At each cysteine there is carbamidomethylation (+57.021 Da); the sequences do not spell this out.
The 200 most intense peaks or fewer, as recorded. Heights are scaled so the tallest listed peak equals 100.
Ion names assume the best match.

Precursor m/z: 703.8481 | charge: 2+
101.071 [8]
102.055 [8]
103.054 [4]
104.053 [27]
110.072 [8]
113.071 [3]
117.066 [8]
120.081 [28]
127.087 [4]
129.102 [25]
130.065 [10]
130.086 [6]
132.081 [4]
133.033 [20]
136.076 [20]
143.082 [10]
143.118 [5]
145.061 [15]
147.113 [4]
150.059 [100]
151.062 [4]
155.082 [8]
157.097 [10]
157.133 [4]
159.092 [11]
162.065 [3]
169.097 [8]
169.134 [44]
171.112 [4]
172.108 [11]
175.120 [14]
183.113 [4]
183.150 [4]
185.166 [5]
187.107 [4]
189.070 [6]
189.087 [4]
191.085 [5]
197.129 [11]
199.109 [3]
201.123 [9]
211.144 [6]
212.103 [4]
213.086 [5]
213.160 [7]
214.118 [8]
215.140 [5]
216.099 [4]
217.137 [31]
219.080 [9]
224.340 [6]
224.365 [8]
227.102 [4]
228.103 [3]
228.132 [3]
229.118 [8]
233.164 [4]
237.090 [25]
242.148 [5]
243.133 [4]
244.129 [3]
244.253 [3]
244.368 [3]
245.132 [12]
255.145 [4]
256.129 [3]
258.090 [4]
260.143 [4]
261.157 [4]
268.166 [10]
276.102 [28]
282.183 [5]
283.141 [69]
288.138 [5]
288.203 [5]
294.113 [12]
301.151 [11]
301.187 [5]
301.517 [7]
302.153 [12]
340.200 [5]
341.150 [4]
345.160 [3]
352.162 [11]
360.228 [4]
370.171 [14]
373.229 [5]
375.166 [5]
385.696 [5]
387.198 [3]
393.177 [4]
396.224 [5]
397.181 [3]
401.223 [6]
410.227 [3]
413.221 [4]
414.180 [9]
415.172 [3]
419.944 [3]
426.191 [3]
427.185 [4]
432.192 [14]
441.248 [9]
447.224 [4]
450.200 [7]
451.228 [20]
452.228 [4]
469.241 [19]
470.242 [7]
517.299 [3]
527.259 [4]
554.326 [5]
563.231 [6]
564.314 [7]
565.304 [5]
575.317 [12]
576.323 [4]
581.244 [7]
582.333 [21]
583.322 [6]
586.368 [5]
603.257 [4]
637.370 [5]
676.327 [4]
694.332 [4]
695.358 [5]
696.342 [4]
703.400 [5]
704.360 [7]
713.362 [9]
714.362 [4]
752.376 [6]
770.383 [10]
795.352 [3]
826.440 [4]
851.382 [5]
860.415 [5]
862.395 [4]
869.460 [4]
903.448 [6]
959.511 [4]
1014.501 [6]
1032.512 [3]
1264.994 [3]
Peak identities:
150.059 → y1 +M
237.090 → y2 +S
294.113 → y3 +G
393.177 → y4 +V
450.200 → y5 +G
581.244 → y6 +M
694.332 → y7 +I
245.132 → b2 +LM
527.259 → b5 +PGQ
713.362 → b7 +SV
826.440 → b8 +I
1014.501 → b10 +MG
219.080 → y2-18
276.102 → y3-18
375.166 → y4-18
432.192 → y5-18
563.231 → y6-18
676.327 → y7-18
695.358 → b7-18
696.342 → b7-17
217.137 → a2
214.118 → int. GVG
244.129 → int. VGS
283.141 → int. PGQ
288.138 → int. MGV
301.151 → int. GVGS
302.153 → int. IMG
345.160 → int. MGVG
370.171 → int. PGQS
401.223 → int. VIMG
414.180 → int. MPGQ
469.241 → int. PGQSV
101.071 → imm Q
104.053 → imm M
151.062 → y1 13C
470.242 → int. PGQSV 13C
714.362 → b7 13C
First choice: LMPGQSVIMGVGSM
Assignment confidence: near certain, 99%
Other contenders: none in contention
Modified residues: none | Chemical formula: C59H103N15O18S3 | Bonds covered: 9 of 13 | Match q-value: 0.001 | Measured neutral mass: 1405.682 Da | Peptide ends: one end was not made by the enzyme | Residues the ladder does not order: L1-M2, P3-Q5, S6-V7

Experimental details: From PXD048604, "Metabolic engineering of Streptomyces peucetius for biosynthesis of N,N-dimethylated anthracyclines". Species: Streptomyces peucetius subsp. caesius. Cleavage enzyme: trypsin. These are HCD spectra acquired on Q Exactive HF.